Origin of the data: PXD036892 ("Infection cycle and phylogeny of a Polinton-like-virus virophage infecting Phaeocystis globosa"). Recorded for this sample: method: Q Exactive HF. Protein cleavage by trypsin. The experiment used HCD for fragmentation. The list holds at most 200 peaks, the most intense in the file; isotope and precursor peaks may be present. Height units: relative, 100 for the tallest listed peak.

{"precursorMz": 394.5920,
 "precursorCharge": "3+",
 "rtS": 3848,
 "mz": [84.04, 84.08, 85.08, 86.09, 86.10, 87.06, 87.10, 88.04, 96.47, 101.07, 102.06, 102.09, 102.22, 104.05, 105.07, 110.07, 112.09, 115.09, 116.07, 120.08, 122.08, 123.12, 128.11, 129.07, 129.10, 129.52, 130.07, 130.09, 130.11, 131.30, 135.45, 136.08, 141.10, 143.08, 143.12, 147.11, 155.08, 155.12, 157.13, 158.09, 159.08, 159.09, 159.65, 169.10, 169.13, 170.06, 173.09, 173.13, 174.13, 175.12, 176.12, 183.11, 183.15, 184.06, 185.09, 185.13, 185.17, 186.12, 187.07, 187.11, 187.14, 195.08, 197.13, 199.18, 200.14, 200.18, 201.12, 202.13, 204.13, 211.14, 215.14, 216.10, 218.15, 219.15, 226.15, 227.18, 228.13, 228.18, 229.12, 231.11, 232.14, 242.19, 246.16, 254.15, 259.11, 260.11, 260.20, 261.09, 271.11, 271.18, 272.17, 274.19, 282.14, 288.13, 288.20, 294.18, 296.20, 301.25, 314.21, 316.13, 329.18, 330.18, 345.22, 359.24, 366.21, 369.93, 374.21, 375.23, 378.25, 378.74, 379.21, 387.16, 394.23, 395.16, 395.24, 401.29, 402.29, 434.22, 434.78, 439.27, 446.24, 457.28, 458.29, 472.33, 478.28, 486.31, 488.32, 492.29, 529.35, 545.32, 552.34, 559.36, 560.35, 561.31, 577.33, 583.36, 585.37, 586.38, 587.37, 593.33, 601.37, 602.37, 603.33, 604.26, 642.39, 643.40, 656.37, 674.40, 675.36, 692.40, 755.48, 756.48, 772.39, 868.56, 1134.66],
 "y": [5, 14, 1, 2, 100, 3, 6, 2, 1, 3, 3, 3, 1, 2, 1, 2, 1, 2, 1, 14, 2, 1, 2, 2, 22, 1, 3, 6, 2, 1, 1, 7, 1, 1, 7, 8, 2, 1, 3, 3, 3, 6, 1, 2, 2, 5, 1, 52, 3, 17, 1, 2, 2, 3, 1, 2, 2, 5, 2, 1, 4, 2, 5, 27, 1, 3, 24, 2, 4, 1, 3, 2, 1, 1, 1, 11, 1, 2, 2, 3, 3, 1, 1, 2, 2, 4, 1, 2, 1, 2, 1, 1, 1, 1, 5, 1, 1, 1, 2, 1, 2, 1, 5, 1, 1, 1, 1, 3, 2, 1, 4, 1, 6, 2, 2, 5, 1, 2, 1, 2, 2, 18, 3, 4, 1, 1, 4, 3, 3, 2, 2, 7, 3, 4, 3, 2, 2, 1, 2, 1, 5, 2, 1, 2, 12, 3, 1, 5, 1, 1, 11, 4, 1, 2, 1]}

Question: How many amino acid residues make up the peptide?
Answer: It contains 12 residues.

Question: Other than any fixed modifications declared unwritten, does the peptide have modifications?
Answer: Nope.

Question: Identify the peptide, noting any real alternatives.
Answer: SILLLGKPGVGK (near certain, 99%)

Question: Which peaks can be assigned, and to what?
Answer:
84.08: imm. K-17
85.08: imm. K-17 M+1
86.10: imm. L/I
87.10: imm. L/I M+1
129.10: y1-18
130.09: y1-17
147.11: y1
155.08: int PG
173.13: a2
174.13: a2 M+1
183.11: b2-18
186.12: y2-18
187.11: y2-17
199.18: int IL-28
200.18: int IL-28 M+1
201.12: b2
202.13: b2 M+1
204.13: y2
226.15: int KP
227.18: int IL
228.18: int IL M+1
296.20: b3-18
314.21: b3
378.25: y8^2
378.74: y8^2 M+1
434.78: y9^2
457.28: y5
585.37: y6
642.39: y7
643.40: y7 M+1
755.48: y8
756.48: y8 M+1
868.56: y9

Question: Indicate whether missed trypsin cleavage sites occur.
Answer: Missed sites: 0.